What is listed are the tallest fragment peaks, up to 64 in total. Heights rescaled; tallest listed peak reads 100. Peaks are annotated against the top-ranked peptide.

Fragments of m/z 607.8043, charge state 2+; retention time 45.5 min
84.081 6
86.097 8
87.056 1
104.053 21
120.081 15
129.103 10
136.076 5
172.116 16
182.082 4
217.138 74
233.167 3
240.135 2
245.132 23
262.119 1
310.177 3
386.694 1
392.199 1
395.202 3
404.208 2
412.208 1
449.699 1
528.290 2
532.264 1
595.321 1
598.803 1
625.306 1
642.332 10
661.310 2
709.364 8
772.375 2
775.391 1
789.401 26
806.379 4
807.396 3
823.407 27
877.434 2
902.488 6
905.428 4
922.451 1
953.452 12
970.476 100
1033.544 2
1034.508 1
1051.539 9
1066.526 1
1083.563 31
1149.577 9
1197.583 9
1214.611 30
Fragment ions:
84.08: immonium K-17
86.10: immonium L/I
87.06: immonium N
104.05: immonium M
120.08: immonium F
136.08: immonium Y
182.08: y1
217.14: a2
245.13: b2
262.12: internal FN
310.18: y2
392.20: b3
412.21: y6^2+
528.29: internal NREK
532.26: internal FNNR
595.32: y4
598.80: precursor-18^2+
709.36: y5
806.38: y6-17
823.41: y6
877.43: a7
905.43: b7
953.45: y7-17
970.48: y7
1066.53: y8-17
1083.56: y8
Match: MLFNNREKY
Match confidence: almost certain
Elemental formula: C54H83N15O15S | Monoisotopic mass: 1213.5914 Da | Error: +2.2 ppm | Protein match: Cullin-3 (CUL3, Q13618) | Organism: Homo sapiens | Neutral mass: 1213.594 Da

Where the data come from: The sample material stems from Homo sapiens. Sample conditions: extract: MHC class I immunoprecipitated peptides. Digestion enzyme: none used. Acquisition instrument: orbitrap.